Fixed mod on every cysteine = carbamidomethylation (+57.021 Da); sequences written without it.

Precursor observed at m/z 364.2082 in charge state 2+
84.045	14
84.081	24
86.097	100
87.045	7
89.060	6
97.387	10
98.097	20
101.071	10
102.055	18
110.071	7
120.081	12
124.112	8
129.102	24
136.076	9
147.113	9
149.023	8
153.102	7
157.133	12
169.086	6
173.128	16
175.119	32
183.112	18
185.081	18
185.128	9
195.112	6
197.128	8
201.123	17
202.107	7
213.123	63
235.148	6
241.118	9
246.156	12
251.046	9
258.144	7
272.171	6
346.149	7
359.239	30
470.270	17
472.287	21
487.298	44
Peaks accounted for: Imm-L/I = 86.10, y1 = 175.12, y5++ = 272.17, y4 = 472.29
Likeliest peptide: (+42.01)-AAASPLR
P(correct): 0.95
PTMs: acetylation on the N-terminus; Intensity explained: 24%; Bond coverage: 3 of 6; From protein: Tetratricopeptide repeat protein 38 (TTC38, Q5R3I4); Precursor neutral mass: 726.402 Da; Order not fixed by the main ion series: A1-A2, S4-L6

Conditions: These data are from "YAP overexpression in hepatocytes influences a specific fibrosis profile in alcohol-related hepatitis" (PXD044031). Sample source (organism): Homo sapiens. Liver homogenised in RIPA buffer; soluble supernatant and insoluble pellet (re-extracted in RIPA) fractions; eFASP trypsin digestion; LC-MS/MS on Q Exactive Plus; MaxQuant label-free quantification. Conditions of this sample: material: liver tissue; extract: insoluble fraction (RIPA pellet re-extraction). Peptides were generated by digestion with trypsin. Peptides were fragmented with HCD and the spectra were recorded on Q Exactive Plus.